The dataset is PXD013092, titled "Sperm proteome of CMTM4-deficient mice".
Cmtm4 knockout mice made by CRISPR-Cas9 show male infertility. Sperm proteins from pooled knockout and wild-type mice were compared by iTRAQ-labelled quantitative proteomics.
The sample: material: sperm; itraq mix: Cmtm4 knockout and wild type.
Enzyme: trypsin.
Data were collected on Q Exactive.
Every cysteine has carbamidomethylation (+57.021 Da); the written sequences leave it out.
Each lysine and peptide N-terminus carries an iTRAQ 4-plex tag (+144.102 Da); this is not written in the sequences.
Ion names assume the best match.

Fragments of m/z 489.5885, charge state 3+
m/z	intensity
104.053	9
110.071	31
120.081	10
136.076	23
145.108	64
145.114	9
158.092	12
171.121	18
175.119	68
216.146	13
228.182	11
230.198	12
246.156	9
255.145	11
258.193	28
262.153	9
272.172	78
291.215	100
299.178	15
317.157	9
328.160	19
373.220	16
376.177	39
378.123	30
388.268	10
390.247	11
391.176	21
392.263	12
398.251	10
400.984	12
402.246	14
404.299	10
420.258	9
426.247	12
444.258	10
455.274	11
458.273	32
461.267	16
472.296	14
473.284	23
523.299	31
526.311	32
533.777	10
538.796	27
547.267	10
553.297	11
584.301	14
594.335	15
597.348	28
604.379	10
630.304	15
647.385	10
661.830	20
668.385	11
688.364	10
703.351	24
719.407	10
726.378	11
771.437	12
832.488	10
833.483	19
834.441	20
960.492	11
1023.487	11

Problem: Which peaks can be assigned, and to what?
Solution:
175.12 y1 +R
272.17 y2 +P
538.80 y9^2+
391.18 b2 +MD
547.27 b4 +VG
533.78 b8^2+
158.09 y1-17
255.15 y2-17
703.35 y5-17
960.49 y8-17
630.30 b5-18
104.05 imm(M)
136.08 imm(Y)
145.11 intact tag

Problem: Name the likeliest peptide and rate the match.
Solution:
1. MDVGTVYREPR, very high, 99%

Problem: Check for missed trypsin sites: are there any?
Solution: 1, on the C-terminal side of R8.

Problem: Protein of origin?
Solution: Dysferlin (Dysf, Q9ESD7), residues 305 to 315.

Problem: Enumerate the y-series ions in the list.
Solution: y1, y2 and y9.

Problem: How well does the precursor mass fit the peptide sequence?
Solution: The calculated m/z comes out at 489.5896, for an error of -2.2 ppm.